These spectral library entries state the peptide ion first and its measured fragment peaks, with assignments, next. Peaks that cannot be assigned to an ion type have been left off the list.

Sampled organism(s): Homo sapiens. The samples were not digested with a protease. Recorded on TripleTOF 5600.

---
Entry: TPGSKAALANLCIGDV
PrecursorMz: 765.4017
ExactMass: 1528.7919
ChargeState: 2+
peaks:
  - [118.087, 22, "y1+"]
  - [228.132, 18, "a3+"]
  - [233.111, 19, "y2+"]
  - [286.139, 19, "internal IGD"]
  - [290.132, 14, "y3+"]
  - [403.221, 13, "y4+"]
  - [456.256, 15, "b10++"]
  - [564.291, 24, "b12++"]
  - [613.325, 16, "b7+"]
  - [726.411, 37, "b8+"]
  - [797.456, 23, "b9+"]
  - [894.451, 25, "b10-NH3+"]
  - [900.460, 14, "y9-NH3+"]
  - [911.503, 43, "b10+"]
  - [1024.574, 61, "b11+"]
  - [1110.583, 14, "b12-NH3+"]
  - [1127.586, 100, "b12+"]
  - [1240.669, 14, "b13+"]
Probability: 99%